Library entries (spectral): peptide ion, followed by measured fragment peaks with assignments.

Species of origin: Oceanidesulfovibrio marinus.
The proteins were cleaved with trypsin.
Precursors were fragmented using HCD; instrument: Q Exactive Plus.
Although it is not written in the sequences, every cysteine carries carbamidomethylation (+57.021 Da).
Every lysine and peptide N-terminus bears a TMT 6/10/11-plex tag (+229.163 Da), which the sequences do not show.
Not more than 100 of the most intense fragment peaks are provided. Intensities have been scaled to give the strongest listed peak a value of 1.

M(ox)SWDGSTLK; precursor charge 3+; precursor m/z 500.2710
102.055[0.026]
104.053[0.078] <Imm-M>
110.071[0.165]
112.087[0.021]
120.081[0.043]
125.071[0.024]
136.076[0.210]
143.081[0.020]
145.061[0.021]
153.066[0.031]
158.092[0.033]
159.091[0.115] <Imm-W>
165.054[0.079]
171.076[0.051]
173.149[0.022]
175.119[0.079]
176.159[0.028]
182.081[0.103]
187.086[0.023]
187.144[0.111]
201.123[0.020]
210.087[0.021]
215.139[0.030]
220.780[0.045]
226.662[0.162]
228.098[0.026]
229.118[0.024]
230.113[0.025]
230.170[0.270] <whole tag>
232.140[0.233]
238.155[0.048]
240.660[0.123]
245.183[0.052] <y2^2>
248.180[0.493]
279.665[0.057]
302.659[0.040]
311.664[0.257]
315.258[0.044]
316.656[0.023]
321.212[0.108]
325.661[0.068]
343.254[0.173]
345.196[0.022]
347.167[0.088]
351.730[0.079]
354.715[0.144]
375.271[0.031]
376.275[1.000] <y1>
377.205[0.063] <b1>
387.263[0.020]
400.239[0.029] <b2-64>
411.735[0.026]
429.245[0.174]
433.297[0.025]
434.269[0.039]
436.241[0.020] <a2>
452.317[0.043]
464.237[0.143] <b2>
472.288[0.069]
480.313[0.269]
489.255[0.022]
489.359[0.455] <y2>
489.755[0.029]
514.317[0.026]
521.255[0.021]
546.299[0.020]
549.225[0.044]
558.349[0.026]
572.289[0.033]
572.398[0.022] <y3-18>
574.303[0.184]
589.813[0.046]
590.406[0.146] <y3>
602.352[0.026]
636.286[0.055]
641.418[0.086]
646.835[0.053]
650.316[0.065] <b3>
677.437[0.026] <y4>
698.440[0.043]
701.345[0.099] <b4-64>
704.348[0.093]
705.343[0.212]
734.462[0.035] <y5>
758.365[0.067] <b5-64>
765.344[0.073] <b4>
786.454[0.046]
787.364[0.021]
818.424[0.037]
822.364[0.095] <b5>
827.387[0.020]
840.435[0.028]
840.527[0.040]
841.438[0.032]
842.521[0.022]
843.455[0.022]
845.403[0.020] <b6-64>
891.388[0.046] <b6-18>
909.399[0.026] <b6>
992.433[0.029] <b7-18>
Match confidence: 0.99

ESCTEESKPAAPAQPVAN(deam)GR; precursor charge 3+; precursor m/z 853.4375
112.087[0.012] <Imm-R-17>
164.806[0.012]
165.198[0.012]
171.777[0.014]
175.119[0.074] <y1>
213.364[0.025]
213.436[0.022]
213.521[0.019]
213.530[0.019]
215.114[0.023] <y2-17>
220.522[0.019]
220.531[0.016]
220.540[0.025]
230.170[0.112] <whole tag>
232.140[1.000] <y2>
232.154[0.027]
248.181[0.012]
265.736[0.015]
272.299[0.014]
297.155[0.015] <int PAQ>
301.164[0.018]
301.668[0.041]
329.156[0.023] <y3-18>
330.140[0.024] <y3-17>
331.217[0.021] <a1>
347.166[0.088] <y3>
359.213[0.079] <b1>
378.705[0.012]
383.189[0.024] <int PVAN(deam)>
418.204[0.019] <y4>
446.245[0.017] <b2>
459.238[0.019]
597.302[0.016] <y6-17>
614.328[0.059] <y6>
679.338[0.023]
691.357[0.065]
704.848[0.033]
705.353[0.234] <b8^2>
729.870[0.022]
753.937[0.015] <y13^2>
754.434[0.027] <y13^2 M+1>
775.399[0.017]
789.396[0.072] <b10^2>
797.448[0.046] <y14^2>
810.922[0.023]
824.915[0.198] <b11^2>
829.741[0.015]
836.364[0.031] <b5>
838.431[0.015]
839.091[0.037]
845.402[0.029]
847.434[0.050] <p-18^3>
861.976[0.018] <y15^2>
908.962[0.055] <b13^2>
910.474[0.108] <y9>
926.983[0.014]
958.996[0.017]
959.490[0.022]
965.409[0.030] <b6>
972.989[0.122] <b14^2>
1071.050[0.031] <b16^2>
1100.540[0.031] <y19^2>
1101.057[0.016]
1106.568[0.026] <b17^2>
1149.600[0.136] <y12>
1164.083[0.260] <b18^2>
1200.587[0.056]
1201.087[0.116]
1248.588[0.020]
1579.775[0.017]
1648.822[0.022] <b11>
Match confidence: 0.99